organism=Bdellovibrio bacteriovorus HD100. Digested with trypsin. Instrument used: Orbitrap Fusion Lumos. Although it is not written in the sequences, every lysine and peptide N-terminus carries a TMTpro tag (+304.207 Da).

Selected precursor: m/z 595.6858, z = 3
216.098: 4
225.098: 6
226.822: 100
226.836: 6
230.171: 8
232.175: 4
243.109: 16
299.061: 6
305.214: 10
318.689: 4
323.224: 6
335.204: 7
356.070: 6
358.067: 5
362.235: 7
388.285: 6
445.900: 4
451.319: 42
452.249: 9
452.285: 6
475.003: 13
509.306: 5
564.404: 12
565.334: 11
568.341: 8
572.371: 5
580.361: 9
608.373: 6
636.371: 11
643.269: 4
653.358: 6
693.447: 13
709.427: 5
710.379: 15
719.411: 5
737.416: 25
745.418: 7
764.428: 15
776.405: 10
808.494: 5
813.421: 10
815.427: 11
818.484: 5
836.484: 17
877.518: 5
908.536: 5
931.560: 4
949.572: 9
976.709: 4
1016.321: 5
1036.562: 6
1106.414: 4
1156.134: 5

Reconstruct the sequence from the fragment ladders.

The neutral mass of the precursor (m/z 595.6858, 3+) is 1784.036 Da.

y ions read from the C-terminal end; the starting point is water plus a proton (19.018):
y1 451.319: +432.301 = K(+304.21)
y2 564.404: +113.085 = L/I
y3 693.447: +129.043 = E
y5 908.536: +215.089 = a gap that may be N + T, or Q + S (this step gives no order)
Interval from the last y ion to the full peptide (MH+): 876.51 = a stretch that the mass alone does not identify

b series (read from the N-terminus; start 1.007, a proton):
b1 452.249: +451.242 = M(+15.99) with the terminal +304.21
b2 565.334: +113.085 = L/I
b3 636.371: +71.037 = A
b4 764.428: +128.057 = Q
b5 877.518: +113.090 = L/I

That gives M[Oxidation]LAQL<gap 215.089>ELK; these steps do not settle the rest. Leu and Ile weigh the same, so both are written L.

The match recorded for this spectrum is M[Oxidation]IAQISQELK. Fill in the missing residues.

SQ weighs 215.091, for the gap of 215.089.
The whole peptide comes to 1784.036 Da, against 1784.036 measured.

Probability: 0.99
What each peak is: 451.319 is y1; 764.428 is b4; 693.447 is y3; 564.404 is y2; 636.371 is b3; 565.334 is b2; 305.214 is cleaved tag; 452.249 is b1; 608.373 is a3; 572.371 is b3-CH4SO; 908.536 is y5; 877.518 is b5